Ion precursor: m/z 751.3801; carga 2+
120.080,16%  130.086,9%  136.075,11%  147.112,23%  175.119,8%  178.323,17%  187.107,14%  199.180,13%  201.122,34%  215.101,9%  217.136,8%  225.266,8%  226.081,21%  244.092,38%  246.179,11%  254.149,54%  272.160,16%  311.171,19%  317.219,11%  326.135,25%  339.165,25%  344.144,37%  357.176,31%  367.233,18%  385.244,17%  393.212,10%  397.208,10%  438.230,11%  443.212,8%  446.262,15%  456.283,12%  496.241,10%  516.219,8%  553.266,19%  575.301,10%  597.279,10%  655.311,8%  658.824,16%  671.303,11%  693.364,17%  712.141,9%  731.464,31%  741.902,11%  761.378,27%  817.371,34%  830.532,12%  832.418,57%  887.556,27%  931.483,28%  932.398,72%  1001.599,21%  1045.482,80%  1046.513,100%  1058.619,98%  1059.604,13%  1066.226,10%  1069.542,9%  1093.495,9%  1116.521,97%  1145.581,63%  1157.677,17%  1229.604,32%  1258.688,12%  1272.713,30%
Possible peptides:
* ENLVDVAWEVEAK	0.60
* ENLVDVAWEAEVK	0.30
Precursor neutral mass: 1500.746 Da
Peak assignments for the first candidate: 147.112 y1 +K, 446.262 y4 +VEA, 575.301 y5 +E, 761.378 y6 +W, 832.418 y7 +A, 931.483 y8 +V, 1046.513 y9 +D, 1145.581 y10 +V, 244.092 b2 +EN, 357.176 b3 +L, 130.086 y1-NH3, 201.122 y2-NH3, 226.081 b2-H2O, 339.165 b3-H2O, 438.230 b4-H2O

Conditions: Species listed for the study: Yarrowia lipolytica and Rhodotorula toruloides. Conditions of this sample: strain: IFO0880; material: cells; method: label-free data-dependent acquisition, Orbitrap Fusion Lumos. Protein digestion was performed with trypsin. The fragments were produced by HCD.